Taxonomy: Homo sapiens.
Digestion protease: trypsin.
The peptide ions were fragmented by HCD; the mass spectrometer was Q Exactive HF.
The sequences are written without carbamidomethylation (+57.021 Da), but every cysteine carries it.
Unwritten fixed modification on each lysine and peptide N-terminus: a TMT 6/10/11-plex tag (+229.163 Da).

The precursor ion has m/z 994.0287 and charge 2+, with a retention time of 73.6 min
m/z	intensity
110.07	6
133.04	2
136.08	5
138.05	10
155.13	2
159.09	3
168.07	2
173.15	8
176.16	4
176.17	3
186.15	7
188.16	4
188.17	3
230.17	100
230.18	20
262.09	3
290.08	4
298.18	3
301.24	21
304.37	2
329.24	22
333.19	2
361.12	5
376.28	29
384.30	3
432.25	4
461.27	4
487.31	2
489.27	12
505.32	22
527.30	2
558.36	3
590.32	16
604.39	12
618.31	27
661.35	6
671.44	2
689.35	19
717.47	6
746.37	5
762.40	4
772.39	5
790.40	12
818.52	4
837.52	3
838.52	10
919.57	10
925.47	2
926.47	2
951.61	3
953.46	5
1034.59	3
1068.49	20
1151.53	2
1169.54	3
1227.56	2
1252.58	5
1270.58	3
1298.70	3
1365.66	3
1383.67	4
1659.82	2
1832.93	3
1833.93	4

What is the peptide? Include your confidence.
  VCEATYDTTLVEK (confidence 99%)

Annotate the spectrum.
133.04 -> imm C(cam), 136.08 -> imm Y, 230.17 -> intact tag, 262.09 -> int(CE-CO), 290.08 -> int(CE), 301.24 -> a1, 329.24 -> b1, 361.12 -> int(CEA), 376.28 -> y1, 461.27 -> a2, 487.31 -> y2-H2O, 489.27 -> b2, 505.32 -> y2, 590.32 -> a3, 604.39 -> y3, 618.31 -> b3, 661.35 -> a4, 689.35 -> b4, 717.47 -> y4, 762.40 -> a5, 772.39 -> b5-H2O, 790.40 -> b5, 818.52 -> y5, 919.57 -> y6, 925.47 -> a6, 926.47 -> a6 iso1, 953.46 -> b6, 1034.59 -> y7, 1068.49 -> b7, 1151.53 -> b8-H2O, 1169.54 -> b8, 1252.58 -> b9-H2O, 1270.58 -> b9, 1298.70 -> y9, 1365.66 -> b10-H2O, 1383.67 -> b10